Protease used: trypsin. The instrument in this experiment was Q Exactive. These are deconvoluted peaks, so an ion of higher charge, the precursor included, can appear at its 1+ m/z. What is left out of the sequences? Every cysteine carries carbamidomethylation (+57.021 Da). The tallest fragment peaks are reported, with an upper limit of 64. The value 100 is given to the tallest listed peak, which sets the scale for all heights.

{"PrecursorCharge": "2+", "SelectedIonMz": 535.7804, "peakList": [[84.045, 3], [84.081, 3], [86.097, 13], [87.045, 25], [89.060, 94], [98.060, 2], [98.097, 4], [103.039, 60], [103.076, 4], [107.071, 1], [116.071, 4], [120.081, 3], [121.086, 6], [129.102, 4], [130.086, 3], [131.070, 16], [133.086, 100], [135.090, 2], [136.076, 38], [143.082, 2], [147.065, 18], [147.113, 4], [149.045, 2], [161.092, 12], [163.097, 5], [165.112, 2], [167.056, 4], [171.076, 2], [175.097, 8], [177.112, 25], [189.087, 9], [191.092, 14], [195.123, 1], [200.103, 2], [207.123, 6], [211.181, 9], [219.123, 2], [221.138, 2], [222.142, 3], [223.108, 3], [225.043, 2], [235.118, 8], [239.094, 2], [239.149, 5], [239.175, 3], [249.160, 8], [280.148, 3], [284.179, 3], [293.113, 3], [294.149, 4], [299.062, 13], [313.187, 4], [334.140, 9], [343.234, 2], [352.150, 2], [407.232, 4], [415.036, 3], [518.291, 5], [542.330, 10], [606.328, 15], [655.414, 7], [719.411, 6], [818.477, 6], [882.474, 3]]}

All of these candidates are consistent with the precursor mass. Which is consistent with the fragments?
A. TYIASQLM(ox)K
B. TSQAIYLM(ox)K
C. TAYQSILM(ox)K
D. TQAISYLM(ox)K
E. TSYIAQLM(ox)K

E: TSYIAQLM(ox)K. In terms of matched b and y ions, the counts are 3 for A, 5 for B, 3 for C, 3 for D and 8 for E.

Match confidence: 0.99
Labelled peaks:
y1 147.113
y2 294.149
y3 407.232
y5 606.328
y6 719.411
y7 882.474
b2 189.087
b3 352.150
y1-H2O 129.102
y1-NH3 130.086
y3-CH4SO 343.234
y5-CH4SO 542.330
y6-CH4SO 655.414
y7-CH4SO 818.477
b2-H2O 171.076
b3-H2O 334.140
a2 161.092
Imm-Q-NH3 84.045
Imm-K-NH3 84.081
Imm-L/I 86.097
Imm-Y 136.076